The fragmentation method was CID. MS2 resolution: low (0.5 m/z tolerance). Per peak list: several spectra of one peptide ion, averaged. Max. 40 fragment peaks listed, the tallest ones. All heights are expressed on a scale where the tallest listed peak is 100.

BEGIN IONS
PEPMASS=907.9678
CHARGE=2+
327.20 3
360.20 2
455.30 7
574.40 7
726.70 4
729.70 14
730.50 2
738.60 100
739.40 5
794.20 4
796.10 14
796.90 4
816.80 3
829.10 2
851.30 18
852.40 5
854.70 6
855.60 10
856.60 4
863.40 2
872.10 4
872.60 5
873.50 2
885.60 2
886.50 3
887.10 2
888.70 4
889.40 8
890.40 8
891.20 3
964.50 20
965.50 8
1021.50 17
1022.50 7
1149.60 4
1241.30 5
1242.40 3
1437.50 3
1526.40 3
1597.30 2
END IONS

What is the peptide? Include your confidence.
Q[Gln->pyro-Glu]LDPGGDQGPPPVTLAAAK
Confidence: firm

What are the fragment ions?
y4 at 360.20; y5-H2O at 455.30; y6 at 574.40; y16-H2O^2 or y16-NH3^2 at 729.70; y16^2 at 738.60; b8 at 794.20; y17^2 at 796.10; b9 at 851.30; y10 at 964.50; y10 13C at 965.50; y11 at 1021.50; y11 13C at 1022.50; y12 at 1149.60; b15-H2O at 1437.50

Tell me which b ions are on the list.
b8 and b9.

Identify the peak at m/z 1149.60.
The peak at m/z 1149.60 is the ion y12, which here means the last 12 residues (QGPPPVTLAAAK), charge 1+.

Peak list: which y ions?
y4, y6, y10, y11, y12, y16 and y17.